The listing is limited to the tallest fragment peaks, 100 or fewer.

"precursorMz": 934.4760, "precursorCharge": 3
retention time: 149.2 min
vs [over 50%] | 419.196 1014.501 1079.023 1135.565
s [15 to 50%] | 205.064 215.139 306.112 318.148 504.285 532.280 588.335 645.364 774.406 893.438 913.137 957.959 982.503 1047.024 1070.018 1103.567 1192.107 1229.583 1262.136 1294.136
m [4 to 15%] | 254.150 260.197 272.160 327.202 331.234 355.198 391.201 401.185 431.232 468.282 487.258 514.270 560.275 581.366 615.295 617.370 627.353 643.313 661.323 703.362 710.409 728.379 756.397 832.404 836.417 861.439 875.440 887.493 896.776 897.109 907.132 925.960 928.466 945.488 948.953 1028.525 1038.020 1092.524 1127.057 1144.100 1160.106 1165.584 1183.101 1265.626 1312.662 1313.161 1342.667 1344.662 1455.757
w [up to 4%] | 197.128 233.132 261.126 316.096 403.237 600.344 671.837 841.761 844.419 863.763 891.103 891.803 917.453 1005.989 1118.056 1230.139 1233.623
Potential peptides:
#1 ITGM[Oxidation]LLEIENSELLHM[Oxidation]IEDQEALK [99%]
Mods: oxidation on M4 and oxidation on M16
Monoisotopic mass: 2800.3874 Da
Cleavages seen: 20 of 23
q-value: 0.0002
Peak assignments:
- 260.197: y2
- 331.234: y3
- 588.335: y5
- 703.362: y6
- 832.404: y7
- 945.488: y8
- 1092.524: y9
- 1229.583: y10
- 615.295: y10(2+)
- 1342.667: y11
- 671.837: y11(2+)
- 1455.757: y12
- 728.379: y12(2+)
- 836.417: y14(2+)
- 893.438: y15(2+)
- 957.959: y16(2+)
- 1014.501: y17(2+)
- 1079.023: y18(2+)
- 1135.565: y19(2+)
- 1192.107: y20(2+)
- 1265.626: y21(2+)
- 1294.136: y22(2+)
- 1344.662: y23(2+)
- 896.776: y23(3+)
- 215.139: b2
- 272.160: b3
- 419.196: b4
- 532.280: b5
- 645.364: b6
- 774.406: b7
- 887.493: b8
- 1028.525: y9-CH4SO
- 1165.584: y10-CH4SO
- 861.439: y15-CH4SO(2+)
- 925.960: y16-CH4SO(2+)
- 948.953: y16-H2O(2+)
- 982.503: y17-CH4SO(2+)
- 1005.989: y17-NH3(2+)
- 1047.024: y18-CH4SO(2+)
- 1070.018: y18-H2O(2+)
- 1103.567: y19-CH4SO(2+)
- 1127.057: y19-NH3(2+)
- 1160.106: y20-CH4SO(2+)
- 1183.101: y20-H2O(2+)
- 1233.623: y21-CH4SO(2+)
- 1262.136: y22-CH4SO(2+)
- 1312.662: y23-CH4SO(2+)
- 197.128: b2-H2O
- 254.150: b3-H2O
- 355.198: b4-CH4SO
- 401.185: b4-H2O
- 468.282: b5-CH4SO
- 514.270: b5-H2O
- 581.366: b6-CH4SO
- 627.353: b6-H2O
- 710.409: b7-CH4SO
- 756.397: b7-H2O
- 391.201: a4
- 504.285: a5
- 617.370: a6
- 913.137: parent-CH4SO(3+)
- 928.466: parent-H2O(3+)
- 205.064: int(GM[Oxidation])
- 233.132: int(M[Oxidation]L-CO)
- 261.126: int(M[Oxidation]L)
- 306.112: int(TGM[Oxidation])
- 318.148: int(GM[Oxidation]L)
- 431.232: int(GM[Oxidation]LL)
- 897.109: y23(3+) M+1
- 1313.161: y23-CH4SO(2+) M+1

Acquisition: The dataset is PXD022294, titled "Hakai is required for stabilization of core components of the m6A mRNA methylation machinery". Organism of origin: Drosophila melanogaster. Experimental condition: strain: S2R+; material: cells; silac mix: Hakai knockdown (heavy) vs lacZ control knockdown (light), forward. The sample was digested using trypsin. For these measurements the instrument was Q Exactive Plus and fragmentation was done by HCD.